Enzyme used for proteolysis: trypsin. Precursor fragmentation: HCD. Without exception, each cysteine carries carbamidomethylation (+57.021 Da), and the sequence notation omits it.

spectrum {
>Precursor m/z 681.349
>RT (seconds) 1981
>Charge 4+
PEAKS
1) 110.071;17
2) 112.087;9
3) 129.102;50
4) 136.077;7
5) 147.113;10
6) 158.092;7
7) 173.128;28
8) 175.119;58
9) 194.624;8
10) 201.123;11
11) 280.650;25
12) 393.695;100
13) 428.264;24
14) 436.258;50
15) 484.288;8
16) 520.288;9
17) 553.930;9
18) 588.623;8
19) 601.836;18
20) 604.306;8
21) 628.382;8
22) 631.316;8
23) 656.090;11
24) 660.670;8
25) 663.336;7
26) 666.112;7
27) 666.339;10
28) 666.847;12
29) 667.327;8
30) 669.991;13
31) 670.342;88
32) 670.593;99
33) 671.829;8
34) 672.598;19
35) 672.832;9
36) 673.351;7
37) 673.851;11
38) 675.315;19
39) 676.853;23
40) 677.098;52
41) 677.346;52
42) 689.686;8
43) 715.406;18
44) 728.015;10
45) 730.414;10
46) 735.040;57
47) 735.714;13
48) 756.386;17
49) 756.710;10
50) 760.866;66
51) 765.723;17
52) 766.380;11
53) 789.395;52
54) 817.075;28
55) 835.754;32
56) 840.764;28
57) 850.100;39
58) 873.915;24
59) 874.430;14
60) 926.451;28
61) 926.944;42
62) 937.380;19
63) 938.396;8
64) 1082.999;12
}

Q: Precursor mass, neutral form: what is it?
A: 2721.367 Da, where the mass equals 4 times (m/z − 1.00728).

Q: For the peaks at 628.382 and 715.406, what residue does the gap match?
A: Between the peaks lies a gap of 87.024, matching serine (S), for which the residue mass is 87.032.

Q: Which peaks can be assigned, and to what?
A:
| m/z | ion |
|---|---|
| 175.119 | y1 |
| 428.264 | y4 |
| 628.382 | y6 |
| 715.406 | y7 |
| 436.258 | y8++ |
| 760.866 | y14++ |
| 588.623 | y16+++ |
| 631.316 | y17+++ |
| 735.040 | y20+++ |
| 789.395 | y21+++ |
| 656.090 | y23++++ |
| 201.123 | b2 |
| 520.288 | b4 |
| 730.414 | b6 |
| 601.836 | b10++ |
| 926.451 | b16++ |
| 669.991 | b17+++ |
| 728.015 | b19+++ |
| 765.723 | b20+++ |
| 817.075 | b22+++ |
| 850.100 | b23+++ |
| 158.092 | y1-NH3 |
| 675.315 | y12-NH3++ |
| 873.915 | y16-NH3++ |
| 1082.999 | b19-NH3++ |
| 173.128 | a2 |
| 676.853 | precursor-H2O++++ |
| 677.098 | precursor-NH3++++ |
| 112.087 | imm(R-NH3) |
| 136.077 | imm(Y) |
| 677.346 | precursor-NH3++++ iso1 |
| 926.944 | b16++ iso1 |

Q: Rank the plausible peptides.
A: TVRYPITQSRPGCYGDRSSLPGVR
Conf.: high, 99%
Next best: none found